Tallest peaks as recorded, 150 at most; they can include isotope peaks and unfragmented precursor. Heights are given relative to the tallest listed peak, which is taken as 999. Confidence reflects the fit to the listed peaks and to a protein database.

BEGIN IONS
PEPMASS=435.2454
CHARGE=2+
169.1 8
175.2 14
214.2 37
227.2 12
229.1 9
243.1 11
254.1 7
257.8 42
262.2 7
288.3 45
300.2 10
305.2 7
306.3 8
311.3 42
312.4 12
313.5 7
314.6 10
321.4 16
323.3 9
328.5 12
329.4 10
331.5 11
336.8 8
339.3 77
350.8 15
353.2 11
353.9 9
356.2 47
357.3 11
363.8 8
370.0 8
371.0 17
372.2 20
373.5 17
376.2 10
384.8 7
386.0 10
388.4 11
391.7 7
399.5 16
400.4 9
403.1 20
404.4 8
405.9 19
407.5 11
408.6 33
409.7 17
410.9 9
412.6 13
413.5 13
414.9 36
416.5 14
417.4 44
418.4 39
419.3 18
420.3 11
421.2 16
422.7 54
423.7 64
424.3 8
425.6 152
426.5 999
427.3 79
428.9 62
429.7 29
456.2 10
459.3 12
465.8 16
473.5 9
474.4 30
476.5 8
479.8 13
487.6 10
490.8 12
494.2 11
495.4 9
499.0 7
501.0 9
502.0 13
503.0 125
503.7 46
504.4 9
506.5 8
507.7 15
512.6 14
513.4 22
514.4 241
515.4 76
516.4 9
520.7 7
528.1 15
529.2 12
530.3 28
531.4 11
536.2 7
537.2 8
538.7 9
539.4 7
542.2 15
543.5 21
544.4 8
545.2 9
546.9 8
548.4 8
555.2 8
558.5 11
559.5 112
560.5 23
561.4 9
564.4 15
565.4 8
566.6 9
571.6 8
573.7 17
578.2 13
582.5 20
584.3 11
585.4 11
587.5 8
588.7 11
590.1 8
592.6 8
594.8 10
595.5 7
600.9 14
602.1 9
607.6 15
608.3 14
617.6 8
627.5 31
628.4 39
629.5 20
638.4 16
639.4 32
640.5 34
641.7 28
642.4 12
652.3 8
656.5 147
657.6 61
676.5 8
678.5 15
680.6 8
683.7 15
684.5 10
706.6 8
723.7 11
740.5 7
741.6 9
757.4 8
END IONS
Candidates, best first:
1. QNLPEIR, 99%
Modifications: none; Molecular formula: C37H64N12O12; Calculated monoisotopic mass: 868.4767 Da; Backbone bonds with an ion: 4 of 6; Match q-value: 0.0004; Observed mass: 868.476 Da
Peak assignments:
- 288.3: y2
- 339.3: b3-17
- 356.2: b3
- 357.3: b3 13C
- 417.4: y3
- 426.5: precursor-18^2+
- 514.4: y4
- 515.4: y4 13C
- 582.5: b5
- 627.5: y5

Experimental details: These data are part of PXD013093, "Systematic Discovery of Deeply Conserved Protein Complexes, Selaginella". Origin (species): Selaginella moellendorffii. Recorded for this sample: run type: fraction series; material: green tissue; extract: native protein extract, size exclusion chromatography; fraction: SEC fraction 05. Peptides were generated by digestion with trypsin. The experiment used Orbitrap Fusion Lumos as its mass spectrometer. Expect fragment mass errors of up to 0.5 m/z.